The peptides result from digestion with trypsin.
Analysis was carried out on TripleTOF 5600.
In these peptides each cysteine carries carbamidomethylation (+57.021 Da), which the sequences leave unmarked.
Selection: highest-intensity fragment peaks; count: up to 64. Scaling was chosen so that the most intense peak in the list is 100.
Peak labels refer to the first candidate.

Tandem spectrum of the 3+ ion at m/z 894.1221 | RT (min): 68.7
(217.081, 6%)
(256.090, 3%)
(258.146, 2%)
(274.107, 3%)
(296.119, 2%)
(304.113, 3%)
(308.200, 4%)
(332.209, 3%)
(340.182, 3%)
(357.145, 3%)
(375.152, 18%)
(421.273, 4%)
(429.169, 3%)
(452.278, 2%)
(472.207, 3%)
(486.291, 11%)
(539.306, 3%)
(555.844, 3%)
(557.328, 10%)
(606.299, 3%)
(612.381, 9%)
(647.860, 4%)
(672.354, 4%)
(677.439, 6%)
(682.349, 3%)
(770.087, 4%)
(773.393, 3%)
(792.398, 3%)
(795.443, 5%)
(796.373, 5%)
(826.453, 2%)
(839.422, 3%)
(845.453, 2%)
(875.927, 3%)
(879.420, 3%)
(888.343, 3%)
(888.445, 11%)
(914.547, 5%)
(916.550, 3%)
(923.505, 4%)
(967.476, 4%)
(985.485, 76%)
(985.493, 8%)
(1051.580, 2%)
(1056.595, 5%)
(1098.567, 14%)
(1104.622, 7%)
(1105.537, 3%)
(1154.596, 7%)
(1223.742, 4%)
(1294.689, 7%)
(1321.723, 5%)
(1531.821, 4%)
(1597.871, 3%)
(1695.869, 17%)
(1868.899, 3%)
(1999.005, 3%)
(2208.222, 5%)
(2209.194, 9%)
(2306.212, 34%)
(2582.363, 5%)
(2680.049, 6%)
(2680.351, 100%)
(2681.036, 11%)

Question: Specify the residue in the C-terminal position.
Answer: Lysine, K.

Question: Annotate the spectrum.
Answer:
  486.291 y4+
  557.328 y5+
  672.354 y6+
  888.445 y8+
  985.485 y9+
  1098.567 y10+
  1294.689 y12+
  647.860 y12++
  1999.005 y18+
  2209.194 y20+
  2306.212 y21+
  274.107 b3+
  375.152 b4+
  472.207 b5+
  682.349 b7+
  1051.580 b10+
  1695.869 b16+
  258.146 y2-H2O+
  967.476 y9-H2O+
  1531.821 y15-H3PO4+
  1868.899 y17-NH3+
  2208.222 y21-H3PO4+
  1104.622 y21-H3PO4++
  256.090 b3-H2O+
  357.145 b4-H2O+
  1597.871 b16-H3PO4+
  839.422 b16-H2O++
  2680.351 p+
  217.081 int DT
  304.113 int SDT
  308.200 int PPL
  677.439 int PPLLQK

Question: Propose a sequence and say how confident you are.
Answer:
#1 ASDTPPLLQKPAS[Phospho]PVIPTDDAPLEK: 99%

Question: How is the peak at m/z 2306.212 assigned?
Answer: The peak at m/z 2306.212 is the ion y21+, which here means the last 21 residues (PPLLQKPASPVIPTDDAPLEK), charge 1+.

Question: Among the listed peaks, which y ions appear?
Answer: y4, y5, y6, y8, y9, y10, y12, y18, y20 and y21.